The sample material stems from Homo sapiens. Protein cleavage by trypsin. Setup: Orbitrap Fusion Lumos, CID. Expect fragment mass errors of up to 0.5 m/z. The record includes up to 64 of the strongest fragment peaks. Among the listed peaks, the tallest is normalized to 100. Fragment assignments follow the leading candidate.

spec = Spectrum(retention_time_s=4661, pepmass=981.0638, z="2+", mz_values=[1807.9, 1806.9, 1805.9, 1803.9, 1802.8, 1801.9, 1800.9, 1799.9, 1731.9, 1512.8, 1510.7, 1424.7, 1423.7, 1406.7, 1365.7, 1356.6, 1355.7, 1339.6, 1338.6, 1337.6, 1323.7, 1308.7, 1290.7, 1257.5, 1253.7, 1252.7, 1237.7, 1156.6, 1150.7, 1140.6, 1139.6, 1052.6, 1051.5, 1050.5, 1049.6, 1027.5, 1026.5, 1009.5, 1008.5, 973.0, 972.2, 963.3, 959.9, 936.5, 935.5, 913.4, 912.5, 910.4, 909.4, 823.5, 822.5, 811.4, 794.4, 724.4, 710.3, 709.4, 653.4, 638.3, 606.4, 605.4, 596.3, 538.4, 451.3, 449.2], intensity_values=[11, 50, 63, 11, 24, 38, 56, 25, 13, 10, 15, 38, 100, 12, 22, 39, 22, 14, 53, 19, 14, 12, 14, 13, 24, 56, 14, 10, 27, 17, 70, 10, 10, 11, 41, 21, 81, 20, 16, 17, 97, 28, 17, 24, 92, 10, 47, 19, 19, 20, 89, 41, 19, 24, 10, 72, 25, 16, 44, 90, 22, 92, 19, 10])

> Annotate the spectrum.
y1 +K[TMTpro] (451.3); y2 +S (538.4); y3 +D (653.4); y4 +A (724.4); y5 +S (811.4); y6 +T (912.5); y7 +N (1026.5); y8 +L (1139.6); y9 +L (1252.7); y10 +L (1365.7); y11 +F (1512.8); b2 +[TMTpro]-GS (449.2); b3 +F (596.3); b4 +L (709.4); b5 +L (822.5); b6 +L (935.5); b7 +N (1049.6); b8 +T (1150.7); b9 +S (1237.7); b10 +A (1308.7); b11 +D (1423.7); b12 +S (1510.7); y7-H2O (1008.5); y7-NH3 (1009.5); b10-H2O (1290.7); b11-NH3 (1406.7); y5-NH3 or a5 (794.4); p-H2O++ (972.2); b4 isotope (710.3); b5 isotope (823.5); y6 isotope (913.4); b6 isotope (936.5); y7 isotope (1027.5); b7 isotope (1050.5); y8 isotope (1140.6); y9 isotope (1253.7); b11 isotope (1424.7)

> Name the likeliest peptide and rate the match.
[TMTpro]-GSFLLLNTSADSK[TMTpro]
Match confidence: 99%
Runners-up: -

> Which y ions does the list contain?
y1, y2, y3, y4, y5, y6, y7, y8, y9, y10 and y11.

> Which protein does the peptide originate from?
ALK tyrosine kinase receptor (ALK, Q9UM73), residues 318 to 330.